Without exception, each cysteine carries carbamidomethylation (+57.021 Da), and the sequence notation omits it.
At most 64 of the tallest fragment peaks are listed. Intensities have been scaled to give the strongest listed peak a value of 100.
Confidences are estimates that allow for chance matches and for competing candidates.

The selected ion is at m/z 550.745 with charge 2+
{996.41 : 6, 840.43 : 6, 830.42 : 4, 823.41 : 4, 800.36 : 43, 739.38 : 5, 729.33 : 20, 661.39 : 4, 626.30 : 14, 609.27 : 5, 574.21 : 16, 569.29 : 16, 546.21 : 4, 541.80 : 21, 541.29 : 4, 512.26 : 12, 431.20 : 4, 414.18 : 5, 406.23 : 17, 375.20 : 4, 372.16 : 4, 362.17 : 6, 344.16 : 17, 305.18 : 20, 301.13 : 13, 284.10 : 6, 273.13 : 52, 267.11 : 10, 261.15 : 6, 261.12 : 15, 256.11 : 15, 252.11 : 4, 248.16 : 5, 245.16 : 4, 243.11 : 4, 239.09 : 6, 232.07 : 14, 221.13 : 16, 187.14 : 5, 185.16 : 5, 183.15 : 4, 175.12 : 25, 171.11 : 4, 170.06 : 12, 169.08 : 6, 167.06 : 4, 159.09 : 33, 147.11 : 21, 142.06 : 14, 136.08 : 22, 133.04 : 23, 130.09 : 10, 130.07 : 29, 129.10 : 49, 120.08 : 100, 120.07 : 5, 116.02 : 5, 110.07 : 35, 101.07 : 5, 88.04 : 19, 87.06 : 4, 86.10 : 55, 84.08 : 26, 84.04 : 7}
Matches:
* NWACYTGTK, confident, 99%
Molecular formula: C48H69N13O15S
Monoisotopic mass: 1099.4757 Da
Share of listed intensity explained: 40%
Bonds covered: 7 of 8
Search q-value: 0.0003
Protein match: Dipeptidyl peptidase 1 (DPMN_120443, A0A9D4JS42)
Organism: Dreissena polymorpha
Stretches of unproven order: N1-W2
Interpreted peaks:
147.11,y1
248.16,y2
305.18,y3
406.23,y4
569.29,y5
729.33,y6
800.36,y7
301.13,b2
372.16,b3
129.10,y1-H2O
130.09,y1-NH3
284.10,b2-NH3
87.06,a1
273.13,a2
84.08,imm K-NH3
133.04,imm C(cam)
136.08,imm Y
159.09,imm W

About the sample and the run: Origin (species): Dreissena polymorpha. Enzyme used for proteolysis: trypsin. Tandem mass spectra were obtained on Q Exactive HF.